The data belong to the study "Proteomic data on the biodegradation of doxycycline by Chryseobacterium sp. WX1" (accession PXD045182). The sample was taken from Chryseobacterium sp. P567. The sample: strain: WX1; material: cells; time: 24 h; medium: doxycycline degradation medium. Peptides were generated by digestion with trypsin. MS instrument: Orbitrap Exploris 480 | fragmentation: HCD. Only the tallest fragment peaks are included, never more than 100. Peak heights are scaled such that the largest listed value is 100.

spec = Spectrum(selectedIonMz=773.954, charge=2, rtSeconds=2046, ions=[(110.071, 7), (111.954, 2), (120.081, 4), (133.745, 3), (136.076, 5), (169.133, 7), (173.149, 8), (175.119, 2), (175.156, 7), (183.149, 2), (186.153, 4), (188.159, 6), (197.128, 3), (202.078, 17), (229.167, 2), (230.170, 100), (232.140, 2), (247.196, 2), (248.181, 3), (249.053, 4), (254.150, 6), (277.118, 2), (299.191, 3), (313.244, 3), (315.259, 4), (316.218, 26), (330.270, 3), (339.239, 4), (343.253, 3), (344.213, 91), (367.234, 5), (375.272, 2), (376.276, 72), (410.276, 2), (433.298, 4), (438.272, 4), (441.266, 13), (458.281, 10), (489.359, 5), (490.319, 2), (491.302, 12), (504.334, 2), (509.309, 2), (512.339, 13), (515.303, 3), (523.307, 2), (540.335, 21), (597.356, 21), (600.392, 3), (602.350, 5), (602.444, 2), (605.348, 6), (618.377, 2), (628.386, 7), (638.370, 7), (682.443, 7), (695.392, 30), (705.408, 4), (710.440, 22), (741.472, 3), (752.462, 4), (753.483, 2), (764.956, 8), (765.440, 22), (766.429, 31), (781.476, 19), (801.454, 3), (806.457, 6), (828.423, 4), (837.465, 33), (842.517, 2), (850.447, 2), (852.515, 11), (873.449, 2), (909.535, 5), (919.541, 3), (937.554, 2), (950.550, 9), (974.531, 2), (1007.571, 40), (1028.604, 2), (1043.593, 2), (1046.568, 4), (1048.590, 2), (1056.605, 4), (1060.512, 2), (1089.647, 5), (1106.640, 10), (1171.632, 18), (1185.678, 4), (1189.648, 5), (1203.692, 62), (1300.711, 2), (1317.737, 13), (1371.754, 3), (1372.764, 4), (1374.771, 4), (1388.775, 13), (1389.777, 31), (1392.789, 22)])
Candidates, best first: {"(tmt)-NPVGLAAGFDK(tmt)": "confident, 99%"}
Mods: a TMT 6/10/11-plex tag on the N-terminus and a TMT 6/10/11-plex tag on K11 | Intensity explained: 71% | Bond coverage: 10 of 10 | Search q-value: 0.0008 | Measured neutral mass: 1545.893 Da
Fragment matches: {"376.28": "y(1)", "491.30": "y(2)", "638.37": "y(3)", "695.39": "y(4)", "766.43": "y(5)", "837.47": "y(6)", "950.55": "y(7)", "1007.57": "y(8)", "1106.64": "y(9)", "1203.69": "y(10)", "602.35": "y(10)++", "344.21": "b(1)", "441.27": "b(2)", "540.34": "b(3)", "597.36": "b(4)", "710.44": "b(5)", "781.48": "b(6)", "852.52": "b(7)", "909.54": "b(8)", "1056.61": "b(9)", "1171.63": "b(10)", "1185.68": "y(10)-H2O", "523.31": "b(3)-NH3", "316.22": "a(1)", "512.34": "a(3)", "682.44": "a(5)", "753.48": "a(6)", "1028.60": "a(9)", "765.44": "precursor-NH3++", "169.13": "internal PV-CO", "197.13": "internal PV", "254.15": "internal PVG", "367.23": "internal PVGL", "438.27": "internal PVGLA", "509.31": "internal PVGLAA", "120.08": "imm. F", "230.17": "whole tag"}